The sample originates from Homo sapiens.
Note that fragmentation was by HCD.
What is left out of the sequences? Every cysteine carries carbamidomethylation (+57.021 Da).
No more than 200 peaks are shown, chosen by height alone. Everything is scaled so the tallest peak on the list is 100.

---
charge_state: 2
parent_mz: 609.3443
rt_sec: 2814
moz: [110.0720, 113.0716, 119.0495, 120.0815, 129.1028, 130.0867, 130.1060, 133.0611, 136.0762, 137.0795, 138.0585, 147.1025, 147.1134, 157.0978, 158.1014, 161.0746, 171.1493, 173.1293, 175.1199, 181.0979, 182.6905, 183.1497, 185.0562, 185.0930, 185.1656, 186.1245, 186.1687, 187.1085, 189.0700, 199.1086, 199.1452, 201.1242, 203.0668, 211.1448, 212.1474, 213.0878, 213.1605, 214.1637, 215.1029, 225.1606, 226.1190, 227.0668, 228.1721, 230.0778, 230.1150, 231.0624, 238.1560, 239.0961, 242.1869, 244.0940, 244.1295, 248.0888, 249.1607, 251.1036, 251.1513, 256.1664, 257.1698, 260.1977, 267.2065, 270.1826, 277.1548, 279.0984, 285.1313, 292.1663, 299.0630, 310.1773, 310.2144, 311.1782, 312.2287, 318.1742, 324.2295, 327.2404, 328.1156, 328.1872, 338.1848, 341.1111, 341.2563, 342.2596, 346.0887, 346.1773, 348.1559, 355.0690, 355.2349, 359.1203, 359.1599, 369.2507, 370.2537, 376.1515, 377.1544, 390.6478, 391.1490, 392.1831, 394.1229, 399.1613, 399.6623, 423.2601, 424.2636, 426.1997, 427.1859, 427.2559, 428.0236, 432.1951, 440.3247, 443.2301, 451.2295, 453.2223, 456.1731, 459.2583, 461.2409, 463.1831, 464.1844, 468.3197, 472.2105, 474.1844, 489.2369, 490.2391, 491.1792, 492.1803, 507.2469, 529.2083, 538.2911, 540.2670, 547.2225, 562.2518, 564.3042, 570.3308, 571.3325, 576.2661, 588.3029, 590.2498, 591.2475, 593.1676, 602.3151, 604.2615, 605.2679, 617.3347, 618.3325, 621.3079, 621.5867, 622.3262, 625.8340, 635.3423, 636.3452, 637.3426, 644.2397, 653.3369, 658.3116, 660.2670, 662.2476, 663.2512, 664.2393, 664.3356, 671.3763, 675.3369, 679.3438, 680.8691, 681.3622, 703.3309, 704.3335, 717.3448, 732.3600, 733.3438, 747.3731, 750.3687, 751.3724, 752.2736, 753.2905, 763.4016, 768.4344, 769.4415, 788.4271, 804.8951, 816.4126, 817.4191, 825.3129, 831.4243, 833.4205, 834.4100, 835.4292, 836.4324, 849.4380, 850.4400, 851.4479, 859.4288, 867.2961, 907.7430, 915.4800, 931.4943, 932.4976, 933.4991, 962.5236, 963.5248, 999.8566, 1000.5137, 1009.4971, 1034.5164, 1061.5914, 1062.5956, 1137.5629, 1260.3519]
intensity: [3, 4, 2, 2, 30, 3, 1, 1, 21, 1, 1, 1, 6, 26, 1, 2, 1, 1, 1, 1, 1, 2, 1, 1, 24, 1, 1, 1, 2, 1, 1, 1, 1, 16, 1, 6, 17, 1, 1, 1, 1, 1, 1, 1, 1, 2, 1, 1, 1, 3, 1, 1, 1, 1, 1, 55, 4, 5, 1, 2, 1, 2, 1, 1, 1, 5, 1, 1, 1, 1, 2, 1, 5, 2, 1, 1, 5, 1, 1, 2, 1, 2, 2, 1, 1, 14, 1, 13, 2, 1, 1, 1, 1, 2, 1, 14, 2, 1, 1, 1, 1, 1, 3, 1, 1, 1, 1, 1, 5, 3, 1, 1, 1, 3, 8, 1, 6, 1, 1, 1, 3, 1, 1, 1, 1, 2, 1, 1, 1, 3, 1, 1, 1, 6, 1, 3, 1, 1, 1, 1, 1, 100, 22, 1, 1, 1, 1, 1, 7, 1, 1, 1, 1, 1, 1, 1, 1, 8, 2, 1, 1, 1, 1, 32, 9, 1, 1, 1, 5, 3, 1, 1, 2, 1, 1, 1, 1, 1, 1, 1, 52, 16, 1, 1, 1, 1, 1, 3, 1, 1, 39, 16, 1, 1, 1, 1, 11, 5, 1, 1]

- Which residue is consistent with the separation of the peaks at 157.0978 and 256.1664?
  Gap of 99.0686 observed, consistent with residue mass 99.0684 for valine (V).

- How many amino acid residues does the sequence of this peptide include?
  It contains 11 residues.

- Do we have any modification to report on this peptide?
  None.

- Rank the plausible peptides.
  GVVLVDPDYLK
How sure: confident

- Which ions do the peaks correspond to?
  y1 147.1134 | y2 260.1977 | y3 423.2601 | y4 538.2911 | y5 635.3423 | y5++ 318.1742 | y6 750.3687 | y7 849.4380 | y8 962.5236 | y9 1061.5914 | b2 157.0978 | b3 256.1664 | b4 369.2507 | b5 468.3197 | y1-NH3 130.0867 | y2-H2O 242.1869 | y5-H2O 617.3347 | y6-H2O 732.3600 | y6-NH3 733.3438 | y7-H2O 831.4243 | b3-H2O 238.1560 | a2 129.1028 | a3 228.1721 | a4 341.2563 | a5 440.3247 | int VV-CO 171.1493 | int DP-CO 185.0930 | int VL-CO 185.1656 | int VD-CO 187.1085 | int VV 199.1452 | int DP 213.0878 | int VL 213.1605 | int VD 215.1029 | int YL-CO 249.1607 | int DY-CO 251.1036 | int YL 277.1548 | int DY 279.0984 | int VVL 312.2287 | int DPD 328.1156 | int LVD 328.1872 | int PDY 376.1515 | int DYL 392.1831 | int VDPD 427.1859 | int VLVD 427.2559 | int PDYL 489.2369 | int DPDY 491.1792 | imm Y 136.0762 | a2 iso1 130.1060 | imm Y iso1 137.0795 | b2 iso1 158.1014 | int VL-CO iso1 186.1687 | int VL iso1 214.1637 | b3 iso1 257.1698 | a4 iso1 342.2596 | b4 iso1 370.2537 | int PDY iso1 377.1544 | y3 iso1 424.2636 | int PDYL iso1 490.2391 | int DPDY iso1 492.1803 | y5-H2O iso1 618.3325 | y5 iso1 636.3452 | y5 iso2 637.3426 | y6 iso1 751.3724 | y7 iso1 850.4400 | y7 iso2 851.4479 | y8 iso1 963.5248 | y9 iso1 1062.5956

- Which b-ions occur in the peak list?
  b2, b3, b4 and b5.

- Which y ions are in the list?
  y1, y2, y3, y4, y5, y6, y7, y8 and y9.

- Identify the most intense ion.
  That's y5 at m/z 635.3423, in other words the last 5 residues (PDYLK), charge 1+.

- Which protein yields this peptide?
  Beta-arrestin-2 (ARRB2, P32121), residues 40 to 50.